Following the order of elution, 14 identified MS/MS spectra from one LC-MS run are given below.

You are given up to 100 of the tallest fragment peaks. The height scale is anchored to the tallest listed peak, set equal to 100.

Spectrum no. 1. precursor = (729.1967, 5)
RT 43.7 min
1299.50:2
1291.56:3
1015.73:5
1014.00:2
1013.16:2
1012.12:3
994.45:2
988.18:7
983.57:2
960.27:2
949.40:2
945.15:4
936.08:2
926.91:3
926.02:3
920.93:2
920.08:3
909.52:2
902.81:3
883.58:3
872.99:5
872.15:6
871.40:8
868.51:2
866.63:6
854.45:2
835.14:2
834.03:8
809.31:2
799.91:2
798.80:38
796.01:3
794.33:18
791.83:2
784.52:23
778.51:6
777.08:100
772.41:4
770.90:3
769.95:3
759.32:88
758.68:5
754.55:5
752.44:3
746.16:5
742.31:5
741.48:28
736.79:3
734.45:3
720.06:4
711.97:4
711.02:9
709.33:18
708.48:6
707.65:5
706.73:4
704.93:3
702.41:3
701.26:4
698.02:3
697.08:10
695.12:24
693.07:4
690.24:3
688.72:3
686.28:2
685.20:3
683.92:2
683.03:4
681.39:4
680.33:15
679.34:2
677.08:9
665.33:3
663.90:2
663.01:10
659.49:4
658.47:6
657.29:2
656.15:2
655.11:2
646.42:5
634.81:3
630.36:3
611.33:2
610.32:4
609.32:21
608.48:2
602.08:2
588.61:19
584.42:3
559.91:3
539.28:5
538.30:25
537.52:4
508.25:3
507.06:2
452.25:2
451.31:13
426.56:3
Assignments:
451.31 y1 +K[+304.2071]
538.30 y2 +S
609.32 y3 +A
680.33 y4 +A
994.45 y8
759.32 y18+++
784.52 b15+++
709.33 a1
711.02 y16-H2O+++ or y16-NH3+++
452.25 y1 iso1
539.28 y2 iso1
610.32 y3 iso1
681.39 y4 iso1
Match: [+304.2071]-K[+304.2071]DEGEGAAGAGDHK[+304.2071]DPSLGAGEAASK[+304.2071] (firm)
Elemental formula: C130[13C]28H257N35[15N]8O53

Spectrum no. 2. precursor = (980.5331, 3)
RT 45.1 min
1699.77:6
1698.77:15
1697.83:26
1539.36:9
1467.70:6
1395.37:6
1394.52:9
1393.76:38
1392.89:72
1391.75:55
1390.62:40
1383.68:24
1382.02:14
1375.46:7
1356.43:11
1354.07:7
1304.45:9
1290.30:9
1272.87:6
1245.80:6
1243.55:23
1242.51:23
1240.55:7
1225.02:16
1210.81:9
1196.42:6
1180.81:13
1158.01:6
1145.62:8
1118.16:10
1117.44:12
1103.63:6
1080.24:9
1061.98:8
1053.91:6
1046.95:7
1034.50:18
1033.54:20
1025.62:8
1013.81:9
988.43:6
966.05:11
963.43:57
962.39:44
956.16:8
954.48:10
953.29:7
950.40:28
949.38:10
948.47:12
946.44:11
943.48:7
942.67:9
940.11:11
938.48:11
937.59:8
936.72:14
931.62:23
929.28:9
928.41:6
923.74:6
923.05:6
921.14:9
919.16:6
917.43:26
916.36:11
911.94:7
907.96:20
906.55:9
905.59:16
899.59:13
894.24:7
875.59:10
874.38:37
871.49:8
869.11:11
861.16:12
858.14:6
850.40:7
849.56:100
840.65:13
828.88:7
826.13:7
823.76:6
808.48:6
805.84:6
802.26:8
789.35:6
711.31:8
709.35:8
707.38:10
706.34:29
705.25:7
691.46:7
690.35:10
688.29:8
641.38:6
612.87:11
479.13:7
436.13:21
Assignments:
709.35 y3 +EEK[+304.2071]
1697.83 y10
849.56 y10++
1033.54 y14++
1117.44 y16++ +PA
1225.02 y19++ +GGT
706.34 b5
874.38 b7 +PA
1242.51 b11
1180.81 b19++
950.40 y5-NH3
688.29 b5-H2O
612.87 b11-H2O++
707.38 b5 iso1
1243.55 b11 iso1
1698.77 y10 iso1
Match: [+304.2071]-GEGGTPAPASLPGGSK[+304.2071]EEEEK[+304.2071] (good)
Elemental formula: C108[13C]21H210N26[15N]6O44

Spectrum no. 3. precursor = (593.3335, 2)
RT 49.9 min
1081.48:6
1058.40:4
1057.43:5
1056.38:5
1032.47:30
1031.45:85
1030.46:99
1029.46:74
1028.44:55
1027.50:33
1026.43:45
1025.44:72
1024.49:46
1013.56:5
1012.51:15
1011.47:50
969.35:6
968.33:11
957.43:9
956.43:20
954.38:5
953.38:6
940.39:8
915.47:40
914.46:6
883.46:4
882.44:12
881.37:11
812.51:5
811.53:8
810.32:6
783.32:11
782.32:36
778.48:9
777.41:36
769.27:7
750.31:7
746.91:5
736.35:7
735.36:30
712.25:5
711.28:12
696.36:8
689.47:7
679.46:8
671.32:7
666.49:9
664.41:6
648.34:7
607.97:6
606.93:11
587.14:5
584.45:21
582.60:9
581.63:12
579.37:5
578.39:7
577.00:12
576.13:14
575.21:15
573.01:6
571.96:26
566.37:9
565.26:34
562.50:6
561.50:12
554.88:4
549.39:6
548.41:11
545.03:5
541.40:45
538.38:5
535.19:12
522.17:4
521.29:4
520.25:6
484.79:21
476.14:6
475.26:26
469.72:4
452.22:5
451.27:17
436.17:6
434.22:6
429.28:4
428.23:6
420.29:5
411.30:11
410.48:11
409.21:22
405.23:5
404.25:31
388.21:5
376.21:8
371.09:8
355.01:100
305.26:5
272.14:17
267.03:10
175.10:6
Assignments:
175.10 y1 +R
451.27 y3 +FE
711.28 y5 +PY
782.32 y6 +A
404.25 b1 +[+304.2071]-V
475.26 b2 +A
735.36 b4 +PY
882.44 b5 +F
1011.47 b6 +E
434.22 y3-NH3
376.21 a1
584.45 parent-H2O++
405.23 b1 iso1
452.22 y3 iso1
476.14 b2 iso1
712.25 y5 iso1
736.35 b4 iso1
783.32 y6 iso1
883.46 b5 iso1
1012.51 b6 iso1
Match: [+304.2071]-VAPYFER (good)
Elemental formula: C50[13C]7H85N11[15N]2O14

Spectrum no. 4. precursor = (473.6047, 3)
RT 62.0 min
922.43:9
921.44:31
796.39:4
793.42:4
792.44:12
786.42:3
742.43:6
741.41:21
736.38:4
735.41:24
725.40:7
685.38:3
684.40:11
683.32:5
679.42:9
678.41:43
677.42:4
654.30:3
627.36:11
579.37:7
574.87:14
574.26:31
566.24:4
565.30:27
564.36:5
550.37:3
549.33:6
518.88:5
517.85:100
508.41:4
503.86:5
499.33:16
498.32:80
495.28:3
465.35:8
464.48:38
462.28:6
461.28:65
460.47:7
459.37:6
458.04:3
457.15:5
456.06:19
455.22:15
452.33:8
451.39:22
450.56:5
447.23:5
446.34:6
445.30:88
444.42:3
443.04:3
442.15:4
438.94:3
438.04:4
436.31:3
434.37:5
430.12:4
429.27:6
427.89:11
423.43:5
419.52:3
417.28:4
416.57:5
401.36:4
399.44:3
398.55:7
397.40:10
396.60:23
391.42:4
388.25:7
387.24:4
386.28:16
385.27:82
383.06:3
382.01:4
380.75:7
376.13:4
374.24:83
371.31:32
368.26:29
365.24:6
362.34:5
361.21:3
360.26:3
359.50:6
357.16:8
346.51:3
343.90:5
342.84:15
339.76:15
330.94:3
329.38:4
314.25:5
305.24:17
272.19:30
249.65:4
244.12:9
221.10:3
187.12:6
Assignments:
272.19 y2 +PR
385.27 y3 +I
498.32 y4 +I
627.36 y5 +E
314.25 y5++
684.40 y6 +G
342.84 y6++
741.41 y7 +G
371.31 y7++
427.89 y8++ +L
565.30 b2 +[+304.2071]-EM
678.41 b3 +L
339.76 b3++
735.41 b4 +G
792.44 b5 +G
396.60 b5++
921.44 b6 +E
461.28 b6++
517.85 b7++ +I
574.26 b8++ +I
305.24 y5-H2O++
368.26 y3-NH3 or b4++
386.28 y3 iso1
499.33 y4 iso1
566.24 b2 iso1
679.42 b3 iso1
685.38 y6 iso1
736.38 b4 iso1
742.43 y7 iso1
793.42 b5 iso1
922.43 b6 iso1
Match: [+304.2071]-EMLGGEIIPR (firm)
Elemental formula: C56[13C]7H108N14[15N]2O18S

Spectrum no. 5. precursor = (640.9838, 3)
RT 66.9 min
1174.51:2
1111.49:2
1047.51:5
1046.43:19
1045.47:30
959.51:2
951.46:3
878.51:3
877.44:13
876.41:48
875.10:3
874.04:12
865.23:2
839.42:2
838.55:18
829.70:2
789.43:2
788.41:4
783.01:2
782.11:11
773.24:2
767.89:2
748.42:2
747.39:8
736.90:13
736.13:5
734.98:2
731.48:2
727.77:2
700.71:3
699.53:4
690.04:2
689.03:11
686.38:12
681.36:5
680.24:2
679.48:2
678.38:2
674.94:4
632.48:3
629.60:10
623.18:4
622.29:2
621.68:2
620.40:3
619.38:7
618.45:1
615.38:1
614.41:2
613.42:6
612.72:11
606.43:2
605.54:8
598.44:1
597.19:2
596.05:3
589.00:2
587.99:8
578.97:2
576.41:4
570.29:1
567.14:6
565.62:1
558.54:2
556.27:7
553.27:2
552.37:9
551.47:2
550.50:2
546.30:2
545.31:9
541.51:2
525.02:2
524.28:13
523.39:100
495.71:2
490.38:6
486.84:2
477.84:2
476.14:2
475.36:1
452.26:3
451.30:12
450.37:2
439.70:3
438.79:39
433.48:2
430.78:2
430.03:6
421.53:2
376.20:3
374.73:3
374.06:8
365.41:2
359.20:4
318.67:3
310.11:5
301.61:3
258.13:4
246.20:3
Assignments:
246.20 y2 +AR
359.20 y3 +L
545.31 y4 +W
731.48 y5 +W
788.41 y6 +G
1045.47 y8 +PC[+57.0215]
523.39 y8++
1174.51 y9 +E
376.20 b1 +[+304.2071]-A
490.38 b2 +N
619.38 b3 +E
747.39 b4 +Q
876.41 b5 +E
438.79 b5++
689.03 b9++
782.11 b10++ +W
838.55 b11++ +L
874.04 b12++ +A
546.30 y4 iso1
620.40 b3 iso1
748.42 b4 iso1
789.43 y6 iso1
877.44 b5 iso1
1046.43 y8 iso1
Match: [+304.2071]-ANEQEPC[+57.0215]GWWLAR (firm)
Elemental formula: C79[13C]7H126N22[15N]2O24S

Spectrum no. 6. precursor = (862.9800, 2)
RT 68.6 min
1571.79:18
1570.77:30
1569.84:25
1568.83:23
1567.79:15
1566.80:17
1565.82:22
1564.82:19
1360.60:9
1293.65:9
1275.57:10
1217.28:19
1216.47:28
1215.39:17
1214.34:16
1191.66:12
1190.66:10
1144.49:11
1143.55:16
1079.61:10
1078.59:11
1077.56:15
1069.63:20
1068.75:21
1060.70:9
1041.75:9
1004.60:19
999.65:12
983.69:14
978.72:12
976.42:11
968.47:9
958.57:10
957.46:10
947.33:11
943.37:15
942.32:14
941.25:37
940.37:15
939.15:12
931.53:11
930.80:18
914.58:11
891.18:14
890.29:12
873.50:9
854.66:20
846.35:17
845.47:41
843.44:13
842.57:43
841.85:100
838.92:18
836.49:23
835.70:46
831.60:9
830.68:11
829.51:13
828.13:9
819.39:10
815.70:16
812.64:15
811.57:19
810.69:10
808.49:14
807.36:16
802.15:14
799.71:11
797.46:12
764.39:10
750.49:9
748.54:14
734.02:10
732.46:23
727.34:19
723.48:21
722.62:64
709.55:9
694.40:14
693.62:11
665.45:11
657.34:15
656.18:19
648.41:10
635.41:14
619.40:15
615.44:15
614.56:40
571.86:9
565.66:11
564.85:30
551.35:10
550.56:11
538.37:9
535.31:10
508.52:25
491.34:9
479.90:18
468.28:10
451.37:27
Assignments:
914.58 y8
1077.56 y9 +Y
1190.66 y10 +L
535.31 b2 +[+304.2071]-TE
648.41 b3 +L
811.57 b4 +Y
1078.59 y9 iso1
Match: [+304.2071]-TELYQELGLQAR (good)
Elemental formula: C70[13C]7H126N18[15N]2O24

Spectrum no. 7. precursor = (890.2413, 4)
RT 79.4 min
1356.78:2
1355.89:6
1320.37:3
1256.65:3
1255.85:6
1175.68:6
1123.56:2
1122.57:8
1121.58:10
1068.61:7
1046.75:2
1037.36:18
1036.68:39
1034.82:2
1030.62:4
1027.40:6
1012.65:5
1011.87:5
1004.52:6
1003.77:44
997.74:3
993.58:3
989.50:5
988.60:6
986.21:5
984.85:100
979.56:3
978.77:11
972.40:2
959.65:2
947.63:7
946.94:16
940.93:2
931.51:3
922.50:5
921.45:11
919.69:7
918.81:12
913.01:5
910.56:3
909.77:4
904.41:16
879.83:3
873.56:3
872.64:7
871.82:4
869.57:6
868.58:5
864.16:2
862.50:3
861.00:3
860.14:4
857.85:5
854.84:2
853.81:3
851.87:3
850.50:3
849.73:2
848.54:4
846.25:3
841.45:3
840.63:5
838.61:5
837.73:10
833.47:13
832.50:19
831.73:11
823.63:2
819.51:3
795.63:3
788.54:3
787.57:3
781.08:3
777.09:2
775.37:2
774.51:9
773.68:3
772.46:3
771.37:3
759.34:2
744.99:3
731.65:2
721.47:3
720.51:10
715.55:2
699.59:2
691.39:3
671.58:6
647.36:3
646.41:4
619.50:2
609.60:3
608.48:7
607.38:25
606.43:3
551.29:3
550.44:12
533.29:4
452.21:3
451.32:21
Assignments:
451.32 y1 +K[+304.2071]
550.44 y2 +V
607.38 y3 +G
720.51 y4 +L
848.54 y5 +Q
850.50 b5
921.45 b6 +A
832.50 b5-H2O
452.21 y1 iso1
551.29 y2 iso1
608.48 y3 iso1
849.73 y5 iso1
922.50 b6 iso1
Match: [+304.2071]-ETVSEAPPLLFSDEEEK[+304.2071]EAQLGVK[+304.2071] (firm)
Elemental formula: C140[13C]21H260N30[15N]6O52

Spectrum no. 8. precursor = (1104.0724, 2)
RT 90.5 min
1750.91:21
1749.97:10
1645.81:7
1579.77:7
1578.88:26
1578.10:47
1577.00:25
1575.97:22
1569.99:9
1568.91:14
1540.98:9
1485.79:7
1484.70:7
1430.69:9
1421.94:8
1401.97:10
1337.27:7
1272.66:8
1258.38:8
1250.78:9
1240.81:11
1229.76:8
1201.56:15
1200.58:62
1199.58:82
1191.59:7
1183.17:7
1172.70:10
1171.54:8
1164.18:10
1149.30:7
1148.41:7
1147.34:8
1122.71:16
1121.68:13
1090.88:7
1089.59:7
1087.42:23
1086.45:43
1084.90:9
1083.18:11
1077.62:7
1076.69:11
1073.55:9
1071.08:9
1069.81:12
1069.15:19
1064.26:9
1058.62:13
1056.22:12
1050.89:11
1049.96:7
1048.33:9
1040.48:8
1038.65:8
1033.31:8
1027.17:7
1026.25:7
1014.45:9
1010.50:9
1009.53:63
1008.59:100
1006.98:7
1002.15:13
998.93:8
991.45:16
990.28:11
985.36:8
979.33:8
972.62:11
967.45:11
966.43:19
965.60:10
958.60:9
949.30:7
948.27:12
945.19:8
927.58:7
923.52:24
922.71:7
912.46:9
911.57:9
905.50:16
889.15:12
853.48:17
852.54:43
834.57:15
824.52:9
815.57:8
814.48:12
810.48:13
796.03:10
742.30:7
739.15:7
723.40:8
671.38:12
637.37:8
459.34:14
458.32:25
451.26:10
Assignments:
458.32 y4
814.48 y8
911.57 y9 +P
1008.59 y10 +P
1121.68 y11 +L
1250.78 y12 +E
1484.70 y14 +SF
723.40 b3 +[+304.2071]-EEC[+57.0215]
810.48 b4 +S
1086.45 b6 +FE
1199.58 b7 +L
1749.97 b13
1058.62 a6
1171.54 a7
1009.53 y10 iso1
1087.42 b6 iso1
1200.58 b7 iso1
1485.79 y14 iso1
Match: [+304.2071]-EEC[+57.0215]SFELPPGALDGLLR (firm)
Elemental formula: C91[13C]7H156N22[15N]2O31S

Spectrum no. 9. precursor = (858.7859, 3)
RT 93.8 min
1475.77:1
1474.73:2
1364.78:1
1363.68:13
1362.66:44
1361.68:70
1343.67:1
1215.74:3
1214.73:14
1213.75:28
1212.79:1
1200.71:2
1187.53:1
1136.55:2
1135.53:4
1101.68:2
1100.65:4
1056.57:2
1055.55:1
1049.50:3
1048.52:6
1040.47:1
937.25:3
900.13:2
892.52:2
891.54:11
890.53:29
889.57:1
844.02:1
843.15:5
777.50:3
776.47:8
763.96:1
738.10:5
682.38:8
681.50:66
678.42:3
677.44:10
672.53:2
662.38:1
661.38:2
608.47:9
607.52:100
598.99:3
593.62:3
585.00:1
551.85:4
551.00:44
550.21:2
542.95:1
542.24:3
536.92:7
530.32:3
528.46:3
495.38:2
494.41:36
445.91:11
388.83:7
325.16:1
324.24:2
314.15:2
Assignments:
1048.52 y8
1135.53 y9 +S
1361.68 y11 +PE
681.50 y11++
1474.73 y12 +I
738.10 y12++
843.15 y14++ +PL
530.32 b3 +[+304.2071]-GPA
677.44 b4 +F
776.47 b5 +V
388.83 b5++
890.53 b6 +N
445.91 b6++
494.41 b7++ +P
1100.65 b8 +L
551.00 b8++
1213.75 b9 +I
607.52 b9++
678.42 b4 iso1
777.50 b5 iso1
891.54 b6 iso1
1101.68 b8 iso1
1136.55 y9 iso1
1214.73 b9 iso1
1362.66 y11 iso1
1475.77 y12 iso1
Match: [+304.2071]-GPAFVNPLIPESPEEEELFR (good)
Elemental formula: C112[13C]7H181N25[15N]2O36

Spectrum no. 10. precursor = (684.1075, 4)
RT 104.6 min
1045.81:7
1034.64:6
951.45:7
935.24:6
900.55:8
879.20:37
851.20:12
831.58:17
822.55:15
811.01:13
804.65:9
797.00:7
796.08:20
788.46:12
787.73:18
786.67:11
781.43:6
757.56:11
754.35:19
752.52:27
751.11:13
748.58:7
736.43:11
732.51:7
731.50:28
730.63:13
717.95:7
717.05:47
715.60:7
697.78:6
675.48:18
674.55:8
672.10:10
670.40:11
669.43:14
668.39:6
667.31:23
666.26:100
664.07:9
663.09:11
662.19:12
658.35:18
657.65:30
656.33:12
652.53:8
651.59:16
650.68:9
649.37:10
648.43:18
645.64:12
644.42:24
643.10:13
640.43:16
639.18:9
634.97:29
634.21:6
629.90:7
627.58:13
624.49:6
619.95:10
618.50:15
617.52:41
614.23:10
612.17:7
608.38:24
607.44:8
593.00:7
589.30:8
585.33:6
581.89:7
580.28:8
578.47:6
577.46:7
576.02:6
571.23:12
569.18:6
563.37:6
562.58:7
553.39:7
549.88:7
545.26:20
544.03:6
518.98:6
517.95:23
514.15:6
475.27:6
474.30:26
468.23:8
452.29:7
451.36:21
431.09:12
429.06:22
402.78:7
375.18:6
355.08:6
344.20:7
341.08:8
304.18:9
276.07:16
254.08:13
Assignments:
304.18 y2 +ER
375.18 y3 +A
474.30 y4 +V
545.26 y5 +A
644.42 y6 +V
651.59 y13++
751.11 y15++ +QA
786.67 y16++ +A
675.48 b3 +[+304.2071]-ELQ
804.65 b4 +E
1034.64 b6 +MV
617.52 b8++ +QA
717.05 b10++ +QA
752.52 b11++ +A
796.08 b12++ +S
475.27 y4 iso1
Match: [+304.2071]-ELQEMVQAQAASGEELAVAVAER (firm)
Elemental formula: C109[13C]7H194N30[15N]2O41S

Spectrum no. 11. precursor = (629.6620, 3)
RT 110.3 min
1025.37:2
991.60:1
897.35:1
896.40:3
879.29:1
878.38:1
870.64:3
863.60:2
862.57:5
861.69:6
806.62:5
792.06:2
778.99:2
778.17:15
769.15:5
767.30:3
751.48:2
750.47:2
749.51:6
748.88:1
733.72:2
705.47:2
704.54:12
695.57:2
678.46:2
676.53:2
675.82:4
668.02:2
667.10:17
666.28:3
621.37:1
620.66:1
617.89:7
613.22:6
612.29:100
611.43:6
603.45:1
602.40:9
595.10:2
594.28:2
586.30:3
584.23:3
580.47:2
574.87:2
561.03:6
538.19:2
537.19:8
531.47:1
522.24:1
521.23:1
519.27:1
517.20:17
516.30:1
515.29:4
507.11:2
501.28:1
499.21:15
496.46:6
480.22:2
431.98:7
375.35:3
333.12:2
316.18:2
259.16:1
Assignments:
333.12 y3 +GQE
480.22 y4 +F
537.19 y5 +G
666.28 y6 +E
767.30 y7 +T
896.40 y8 +E
749.51 b4
611.43 b8++
675.82 b9++ +E
704.54 b10++ +G
778.17 b11++ +F
806.62 b12++ +G
870.64 b13++ +Q
602.40 b8-H2O++
667.10 b9-H2O++
538.19 y5 iso1
750.47 b4 iso1
897.35 y8 iso1
Match: [+304.2071]-LLFAIEETEGFGQE (good)
Elemental formula: C80[13C]7H132N16[15N]2O28

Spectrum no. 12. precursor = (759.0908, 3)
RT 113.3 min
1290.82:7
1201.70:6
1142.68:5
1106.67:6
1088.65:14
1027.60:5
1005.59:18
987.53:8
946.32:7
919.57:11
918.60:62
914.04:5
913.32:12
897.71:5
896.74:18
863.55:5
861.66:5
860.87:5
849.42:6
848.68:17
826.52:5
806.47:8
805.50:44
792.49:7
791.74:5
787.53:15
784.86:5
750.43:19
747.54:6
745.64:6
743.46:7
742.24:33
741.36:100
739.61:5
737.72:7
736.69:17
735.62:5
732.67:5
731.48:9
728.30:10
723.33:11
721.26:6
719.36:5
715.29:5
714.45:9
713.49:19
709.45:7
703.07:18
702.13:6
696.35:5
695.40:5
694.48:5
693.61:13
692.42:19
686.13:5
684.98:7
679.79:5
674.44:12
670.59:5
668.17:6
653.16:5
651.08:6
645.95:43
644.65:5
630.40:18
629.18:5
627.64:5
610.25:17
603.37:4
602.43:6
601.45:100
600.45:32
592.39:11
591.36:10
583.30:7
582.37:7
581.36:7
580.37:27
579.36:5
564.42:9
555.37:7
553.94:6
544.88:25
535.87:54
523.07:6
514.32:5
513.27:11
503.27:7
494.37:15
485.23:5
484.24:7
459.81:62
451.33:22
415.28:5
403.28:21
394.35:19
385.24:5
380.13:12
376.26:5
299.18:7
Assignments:
451.33 y1 +K[+304.2071]
580.37 y2 +E
863.55 y5 +GLI
896.74 y14++
385.24 b4
484.24 b5 +V
555.37 b6 +A
848.68 b17++
913.32 b18++ +E
581.36 y2 iso1
Match: [+42.0106]-AAAEVADTQLMLGVGLIEK[+304.2071] (good)
Elemental formula: C94[13C]7H172N22[15N]2O32S

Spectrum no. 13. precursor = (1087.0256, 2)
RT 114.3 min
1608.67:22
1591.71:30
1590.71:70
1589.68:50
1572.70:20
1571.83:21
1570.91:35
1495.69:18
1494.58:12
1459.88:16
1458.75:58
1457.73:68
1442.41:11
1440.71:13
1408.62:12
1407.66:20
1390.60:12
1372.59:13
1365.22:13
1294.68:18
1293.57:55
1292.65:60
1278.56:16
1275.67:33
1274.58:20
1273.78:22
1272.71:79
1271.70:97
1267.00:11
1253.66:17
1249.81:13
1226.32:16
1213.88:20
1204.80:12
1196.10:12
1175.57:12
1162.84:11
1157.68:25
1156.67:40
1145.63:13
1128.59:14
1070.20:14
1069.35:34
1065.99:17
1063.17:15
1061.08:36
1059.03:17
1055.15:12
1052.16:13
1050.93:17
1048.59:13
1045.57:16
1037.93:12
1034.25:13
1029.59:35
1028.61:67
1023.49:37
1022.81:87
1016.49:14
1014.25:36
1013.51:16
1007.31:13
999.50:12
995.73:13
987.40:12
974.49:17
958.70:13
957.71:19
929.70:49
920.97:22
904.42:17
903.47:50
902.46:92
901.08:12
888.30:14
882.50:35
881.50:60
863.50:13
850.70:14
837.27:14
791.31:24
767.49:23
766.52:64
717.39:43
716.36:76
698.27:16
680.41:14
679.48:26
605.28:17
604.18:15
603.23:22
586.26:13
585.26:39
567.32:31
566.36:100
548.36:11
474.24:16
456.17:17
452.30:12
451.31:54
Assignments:
451.31 y1 +K[+304.2071]
566.36 y2 +D
679.48 y3 +L
766.52 y4 +S
881.50 y5 +D
1028.61 y6 +F
1156.67 y7 +Q
1271.70 y8 +D
1457.73 y9 +W
1570.91 y10 +L
850.70 y11++ +E
901.08 y12++ +T
929.70 y13++ +G
1022.81 y14++ +W
474.24 b4
603.23 b5 +E
716.36 b6 +L
902.46 b7 +W
1145.63 b9 +DQ
1292.65 b10 +F
1407.66 b11 +D
1494.58 b12 +S
548.36 y2-H2O
863.50 y5-H2O
1253.66 y8-H2O
1440.71 y9-NH3
456.17 b4-H2O
585.26 b5-H2O
698.27 b6-H2O
999.50 b8-H2O
1128.59 b9-NH3
1390.60 b11-NH3
1590.71 b13-NH3
452.30 y1 iso1
567.32 y2 iso1
586.26 b5-H2O iso1
680.41 y3 iso1
717.39 b6 iso1
767.49 y4 iso1
882.50 y5 iso1
903.47 b7 iso1
1029.59 y6 iso1
1157.68 y7 iso1
1272.71 y8 iso1
1293.57 b10 iso1
1408.62 b11 iso1
1458.75 y9 iso1
1571.83 y10 iso1
1591.71 b13-NH3 iso1
Match: [+42.0106]-SWGTELWDQFDSLDK[+304.2071] (firm)
Elemental formula: C93[13C]7H142N20[15N]2O32

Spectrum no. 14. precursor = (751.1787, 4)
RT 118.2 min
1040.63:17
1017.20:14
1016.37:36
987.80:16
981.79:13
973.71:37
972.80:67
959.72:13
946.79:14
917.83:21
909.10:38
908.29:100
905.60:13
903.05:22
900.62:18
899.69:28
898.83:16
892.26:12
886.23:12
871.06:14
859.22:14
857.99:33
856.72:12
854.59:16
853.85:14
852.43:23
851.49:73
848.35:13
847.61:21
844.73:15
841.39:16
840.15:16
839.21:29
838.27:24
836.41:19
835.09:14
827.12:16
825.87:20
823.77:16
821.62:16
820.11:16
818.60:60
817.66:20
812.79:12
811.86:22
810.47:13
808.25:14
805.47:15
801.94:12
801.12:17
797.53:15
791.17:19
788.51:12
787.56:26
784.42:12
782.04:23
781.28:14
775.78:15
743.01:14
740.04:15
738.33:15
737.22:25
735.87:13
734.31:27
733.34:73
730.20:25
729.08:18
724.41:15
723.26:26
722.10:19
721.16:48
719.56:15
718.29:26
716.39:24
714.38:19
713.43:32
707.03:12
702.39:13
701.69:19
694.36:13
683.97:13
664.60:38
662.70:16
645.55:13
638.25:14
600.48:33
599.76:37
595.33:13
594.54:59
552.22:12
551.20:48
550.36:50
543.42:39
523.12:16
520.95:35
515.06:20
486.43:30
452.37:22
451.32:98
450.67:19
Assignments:
451.32 y1 +K[+304.2071]
550.36 y2 +V
713.43 y3 +Y
1040.63 y6 +PTE
520.95 y6++
594.54 y7++ +F
987.80 y14++
1016.37 y15++ +G
787.56 b6
599.76 b11++
664.60 b12++ +E
721.16 b13++ +I
801.12 b14++ +C[+57.0215]
857.99 b15++ +I
908.29 b16++ +T
981.79 b17++ +F
452.37 y1 iso1
714.38 y3 iso1
788.51 b6 iso1
Match: [+304.2071]-AILAGGLAGGIEIC[+57.0215]ITFPTEYVK[+304.2071] (firm)
Elemental formula: C126[13C]14H227N27[15N]4O38S

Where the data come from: The sample comes from Homo sapiens. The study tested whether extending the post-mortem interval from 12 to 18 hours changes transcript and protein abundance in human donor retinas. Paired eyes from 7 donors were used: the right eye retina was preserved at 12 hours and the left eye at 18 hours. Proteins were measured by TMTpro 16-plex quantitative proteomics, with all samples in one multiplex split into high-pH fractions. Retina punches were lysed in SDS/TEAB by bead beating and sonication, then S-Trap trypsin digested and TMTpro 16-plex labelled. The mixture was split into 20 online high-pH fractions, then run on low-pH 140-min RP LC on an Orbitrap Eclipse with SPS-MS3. Conditions of this sample: material: retina (macular punch inferior to fovea); mixed in multiplex: post-mortem interval 12 h and 18 h, 7 donors; fraction: high pH fraction 23% acetonitrile. Enzyme: trypsin. Peptides were fragmented with CID and the spectra were recorded on Orbitrap Eclipse. MS2 resolution: low (0.5 m/z tolerance).